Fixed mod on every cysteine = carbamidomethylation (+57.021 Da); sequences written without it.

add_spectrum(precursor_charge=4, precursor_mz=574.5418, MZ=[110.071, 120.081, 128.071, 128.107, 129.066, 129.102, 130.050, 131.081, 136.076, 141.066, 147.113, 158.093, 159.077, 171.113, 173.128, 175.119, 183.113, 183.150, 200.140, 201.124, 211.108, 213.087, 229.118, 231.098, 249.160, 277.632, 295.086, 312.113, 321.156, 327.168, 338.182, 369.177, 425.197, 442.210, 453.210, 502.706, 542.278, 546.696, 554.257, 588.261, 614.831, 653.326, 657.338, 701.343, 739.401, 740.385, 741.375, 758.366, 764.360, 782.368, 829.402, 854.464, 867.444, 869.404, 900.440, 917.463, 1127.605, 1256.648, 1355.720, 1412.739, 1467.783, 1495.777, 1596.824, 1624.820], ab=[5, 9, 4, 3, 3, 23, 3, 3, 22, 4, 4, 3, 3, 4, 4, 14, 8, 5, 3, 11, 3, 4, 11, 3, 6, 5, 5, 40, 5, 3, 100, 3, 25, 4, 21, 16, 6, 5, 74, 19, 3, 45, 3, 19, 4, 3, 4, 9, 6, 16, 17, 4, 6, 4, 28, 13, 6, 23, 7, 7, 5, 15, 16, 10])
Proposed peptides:
1) [Carbamyl]-MHLYLGAAKVEVGTEVTDYR, probability 90%
Calculated mass: 2294.1365 Da | Source protein: Acetyl-CoA carboxylase 1 (ACACA, Q13085) | Position in protein: 1401-1420 | Protein's organism: Homo sapiens | Neutral mass: 2294.138 Da | Order not fixed by the main ion series: M1-H2, K9-V10
Peak assignments: [(110.07, "immonium H"), (129.07, "internal-GA"), (131.08, "internal-GT-CO"), (136.08, "immonium Y"), (141.07, "internal-GT-H2O"), (158.09, "y(1)-NH3"), (159.08, "internal-GT"), (171.11, "internal-LG"), (173.13, "internal-VT-CO"), (175.12, "y(1)"), (183.11, "internal-VT-H2O"), (200.14, "internal-AK"), (201.12, "internal-VT"), (211.11, "internal-VE-H2O"), (213.09, "internal-TE-H2O"), (229.12, "internal-VE"), (231.10, "internal-TE"), (277.63, "y(4)++"), (312.11, "b(2)"), (321.16, "y(2)-NH3"), (327.17, "y(5)++"), (338.18, "y(2)"), (425.20, "b(3)"), (442.21, "y(7)++"), (453.21, "y(3)"), (554.26, "y(4)"), (588.26, "b(4)"), (653.33, "y(5)"), (701.34, "b(5)"), (758.37, "b(6)"), (764.36, "y(6)-H2O"), (782.37, "y(6)"), (829.40, "b(7)"), (900.44, "b(8)"), (1127.61, "b(10)"), (1256.65, "b(11)"), (1355.72, "b(12)"), (1412.74, "b(13)"), (1495.78, "b(14)-H2O"), (1624.82, "b(15)-H2O")]

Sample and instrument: In terms of species, the sample is from Homo sapiens. HEK293T lysates incubated with biotin/rhodamine FUBI probes or controls, neutravidin bead pulldown, short SDS-PAGE, in-gel reduction, alkylation and tryptic digestion; LC-MS/MS on Orbitrap Exploris 480, label-free. Recorded for this sample: strain: HEK293T; material: cell lysate pulldown; extract: neutravidin affinity pulldown. Proteolysis was carried out with trypsin. What were the spectra measured on? Orbitrap Exploris 480. Fragment m/z values are singly charged equivalents where a charge could be assigned, and as recorded otherwise.